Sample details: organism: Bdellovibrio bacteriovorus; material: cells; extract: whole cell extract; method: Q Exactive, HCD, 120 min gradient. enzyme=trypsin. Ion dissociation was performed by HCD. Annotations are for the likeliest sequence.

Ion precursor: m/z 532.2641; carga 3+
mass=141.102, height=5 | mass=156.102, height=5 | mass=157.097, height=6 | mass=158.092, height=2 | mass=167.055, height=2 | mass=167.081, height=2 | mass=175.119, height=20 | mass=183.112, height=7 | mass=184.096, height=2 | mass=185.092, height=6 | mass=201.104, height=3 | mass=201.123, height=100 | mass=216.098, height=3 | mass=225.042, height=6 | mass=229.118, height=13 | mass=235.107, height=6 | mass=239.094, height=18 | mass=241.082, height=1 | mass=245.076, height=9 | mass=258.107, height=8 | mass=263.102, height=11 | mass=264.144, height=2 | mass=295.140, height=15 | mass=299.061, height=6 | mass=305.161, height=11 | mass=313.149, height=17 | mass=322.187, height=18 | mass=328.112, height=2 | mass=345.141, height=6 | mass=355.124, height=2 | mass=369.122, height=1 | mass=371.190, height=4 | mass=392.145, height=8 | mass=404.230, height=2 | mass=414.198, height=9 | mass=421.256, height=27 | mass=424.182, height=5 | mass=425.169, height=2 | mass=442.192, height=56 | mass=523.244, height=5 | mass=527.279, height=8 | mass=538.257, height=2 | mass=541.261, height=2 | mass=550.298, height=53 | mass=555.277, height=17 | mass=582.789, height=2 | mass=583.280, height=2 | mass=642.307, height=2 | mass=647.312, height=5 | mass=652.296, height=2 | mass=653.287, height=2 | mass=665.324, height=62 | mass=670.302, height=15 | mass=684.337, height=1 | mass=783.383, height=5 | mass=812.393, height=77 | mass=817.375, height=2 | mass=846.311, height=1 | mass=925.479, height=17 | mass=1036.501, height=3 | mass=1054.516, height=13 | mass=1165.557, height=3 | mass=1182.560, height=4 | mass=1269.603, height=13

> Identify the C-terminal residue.
Arginine [R].

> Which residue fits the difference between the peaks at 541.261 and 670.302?
The spacing of 129.041 matches glutamate (E), whose residue mass is 129.043.

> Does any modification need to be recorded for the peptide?
Nope.

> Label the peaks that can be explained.
175.119 → y1
322.187 → y2
421.256 → y3
550.298 → y4
665.324 → y5
812.393 → y6
925.479 → y7
1054.516 → y8
1269.603 → y10
229.118 → b2
541.261 → b5
670.302 → b6
783.383 → b7
158.092 → y1-NH3
305.161 → y2-NH3
404.230 → y3-NH3
647.312 → y5-H2O
1036.501 → y8-H2O
1165.557 → y9-NH3
582.789 → y9-H2O++
583.280 → y9-NH3++
652.296 → b6-H2O
201.123 → a2
642.307 → a6
157.097 → internal-PS-CO
167.081 → internal-PS-H2O
185.092 → internal-PS
216.098 → internal-SQ
235.107 → internal-FD-CO
245.076 → internal-DE
258.107 → internal-QE
263.102 → internal-FD
295.140 → internal-PSQ-H2O
313.149 → internal-PSQ
345.141 → internal-SQE
371.190 → internal-QEI
392.145 → internal-FDE
442.192 → internal-PSQE
555.277 → internal-PSQEI

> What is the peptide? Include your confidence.
DLPSQEIFDEVFR
Certainty: 99%